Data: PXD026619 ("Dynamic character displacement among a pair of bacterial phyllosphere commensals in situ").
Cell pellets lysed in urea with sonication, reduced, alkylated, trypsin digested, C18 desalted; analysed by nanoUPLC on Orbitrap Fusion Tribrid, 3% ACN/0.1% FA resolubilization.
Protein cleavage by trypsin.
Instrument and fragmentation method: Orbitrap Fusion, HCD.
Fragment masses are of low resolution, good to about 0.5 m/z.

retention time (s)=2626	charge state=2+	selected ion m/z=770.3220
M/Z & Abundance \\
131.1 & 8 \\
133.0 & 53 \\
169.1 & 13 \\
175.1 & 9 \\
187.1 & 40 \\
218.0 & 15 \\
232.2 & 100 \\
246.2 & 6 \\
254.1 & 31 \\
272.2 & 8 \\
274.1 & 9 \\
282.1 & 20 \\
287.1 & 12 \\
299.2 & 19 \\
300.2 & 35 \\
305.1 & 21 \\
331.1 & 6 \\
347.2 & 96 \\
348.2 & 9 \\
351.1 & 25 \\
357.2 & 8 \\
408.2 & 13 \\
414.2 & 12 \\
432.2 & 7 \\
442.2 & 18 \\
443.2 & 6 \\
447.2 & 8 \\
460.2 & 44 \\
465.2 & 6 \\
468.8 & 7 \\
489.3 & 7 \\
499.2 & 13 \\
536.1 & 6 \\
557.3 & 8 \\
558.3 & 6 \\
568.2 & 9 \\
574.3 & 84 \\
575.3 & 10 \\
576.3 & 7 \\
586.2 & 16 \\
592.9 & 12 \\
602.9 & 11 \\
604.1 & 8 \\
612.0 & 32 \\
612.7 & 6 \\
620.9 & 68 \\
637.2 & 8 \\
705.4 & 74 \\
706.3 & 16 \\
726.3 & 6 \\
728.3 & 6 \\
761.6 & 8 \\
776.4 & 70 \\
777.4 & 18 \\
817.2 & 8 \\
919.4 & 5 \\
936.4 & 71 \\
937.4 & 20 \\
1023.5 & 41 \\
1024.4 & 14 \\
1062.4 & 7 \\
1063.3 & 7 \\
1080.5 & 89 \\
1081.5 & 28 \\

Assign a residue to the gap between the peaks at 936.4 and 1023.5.
A gap of 87.1 fits serine (S), residue mass 87.0.

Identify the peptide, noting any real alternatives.
- EGIC(cam)GSC(cam)AMNIDGR	firm, 99%

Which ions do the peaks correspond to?
169.1: b2-H2O, 175.1: y1, 187.1: b2, 232.2: y2, 272.2: a3, 282.1: b3-H2O, 300.2: b3, 347.2: y3, 432.2: a4, 442.2: b4-H2O, 460.2: b4 or y4, 468.8: y8^2, 489.3: a5, 499.2: b5-H2O, 557.3: y5-NH3, 574.3: y5, 575.3: y5 isotope, 586.2: b6-H2O, 620.9: y11^2, 705.4: y6, 706.3: y6 isotope, 776.4: y7, 777.4: y7 isotope, 817.2: b8-H2O, 919.4: y8-NH3, 936.4: y8, 937.4: y8 isotope, 1023.5: y9, 1024.4: y9 isotope, 1063.3: b10-NH3, 1080.5: y10, 1081.5: y10 isotope

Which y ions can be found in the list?
y1, y2, y3, y5, y6, y7, y8, y9, y10 and y11.

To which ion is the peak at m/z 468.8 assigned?
You are looking at y8^2 at m/z 468.8, which corresponds to the last 8 residues (CAMNIDGR), charge 2+.

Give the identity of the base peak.
Ion y2 is the peak at m/z 232.2: the last 2 residues (GR), charge 1+.

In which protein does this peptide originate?
Succinate dehydrogenase iron-sulfur subunit (HKX05_14785, A0A147IQR1, Sphingomonas sanguinis), residues 81 to 94; the same sequence is also encoded elsewhere (other genes: 1).